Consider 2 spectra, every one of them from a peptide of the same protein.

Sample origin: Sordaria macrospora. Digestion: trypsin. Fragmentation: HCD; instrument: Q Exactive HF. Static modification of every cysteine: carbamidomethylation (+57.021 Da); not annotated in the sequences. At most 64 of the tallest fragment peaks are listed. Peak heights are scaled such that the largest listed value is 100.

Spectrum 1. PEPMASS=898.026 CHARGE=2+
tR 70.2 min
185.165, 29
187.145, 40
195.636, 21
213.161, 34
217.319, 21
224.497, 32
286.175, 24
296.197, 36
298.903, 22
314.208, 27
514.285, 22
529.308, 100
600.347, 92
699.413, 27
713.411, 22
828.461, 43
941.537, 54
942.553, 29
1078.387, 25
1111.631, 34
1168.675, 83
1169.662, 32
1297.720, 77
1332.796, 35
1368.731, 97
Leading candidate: VITLAEGGLLEVAPGLSR (confidence 0.99)
Assigned peaks:
185.165, 29 (a2)
187.145, 40 (n/a)
195.636, 21 (n/a)
213.161, 34 (b2)
217.319, 21 (n/a)
224.497, 32 (n/a)
286.175, 24 (TLA internal)
296.197, 36 (b3-H2O)
298.903, 22 (n/a)
314.208, 27 (b3)
514.285, 22 (n/a)
529.308, 100 (y5)
600.347, 92 (y6)
699.413, 27 (y7)
713.411, 22 (n/a)
828.461, 43 (y8)
941.537, 54 (y9)
942.553, 29 (n/a)
1078.387, 25 (n/a)
1111.631, 34 (y11)
1168.675, 83 (y12)
1169.662, 32 (n/a)
1297.720, 77 (y13)
1332.796, 35 (n/a)
1368.731, 97 (y14)

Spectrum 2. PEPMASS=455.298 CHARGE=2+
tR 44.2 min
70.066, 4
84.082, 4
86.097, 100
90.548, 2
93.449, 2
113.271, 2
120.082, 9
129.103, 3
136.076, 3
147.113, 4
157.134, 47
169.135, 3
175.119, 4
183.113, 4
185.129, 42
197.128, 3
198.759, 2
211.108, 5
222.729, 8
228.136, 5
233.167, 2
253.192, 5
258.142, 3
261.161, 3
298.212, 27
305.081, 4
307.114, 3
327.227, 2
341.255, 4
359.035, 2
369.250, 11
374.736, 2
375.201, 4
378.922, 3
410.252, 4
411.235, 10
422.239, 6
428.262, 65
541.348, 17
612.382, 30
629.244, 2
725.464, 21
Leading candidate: ALLAIPVGR (confidence 0.99)
Assigned peaks:
70.066, 4 (imm(P))
84.082, 4 (n/a)
86.097, 100 (imm(L/I))
90.548, 2 (n/a)
93.449, 2 (n/a)
113.271, 2 (n/a)
120.082, 9 (n/a)
129.103, 3 (n/a)
136.076, 3 (n/a)
147.113, 4 (n/a)
157.134, 47 (a2)
169.135, 3 (PV-CO internal)
175.119, 4 (y1)
183.113, 4 (n/a)
185.129, 42 (b2)
197.128, 3 (PV internal)
198.759, 2 (n/a)
211.108, 5 (n/a)
222.729, 8 (n/a)
228.136, 5 (n/a)
233.167, 2 (n/a)
253.192, 5 (n/a)
258.142, 3 (n/a)
261.161, 3 (n/a)
298.212, 27 (b3)
305.081, 4 (n/a)
307.114, 3 (n/a)
327.227, 2 (n/a)
341.255, 4 (a4)
359.035, 2 (n/a)
369.250, 11 (b4)
374.736, 2 (n/a)
375.201, 4 (n/a)
378.922, 3 (n/a)
410.252, 4 (y4-H2O)
411.235, 10 (y4-NH3)
422.239, 6 (n/a)
428.262, 65 (y4)
541.348, 17 (y5)
612.382, 30 (y6)
629.244, 2 (n/a)
725.464, 21 (y7)

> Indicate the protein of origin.
SKI2 protein (SMACR_06856, A0A8S8ZM36).

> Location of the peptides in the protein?
VITLAEGGLLEVAPGLSR (190-207), ALLAIPVGR (890-898).

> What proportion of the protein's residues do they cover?
Coverage by residue: 27 of 1294 (2%).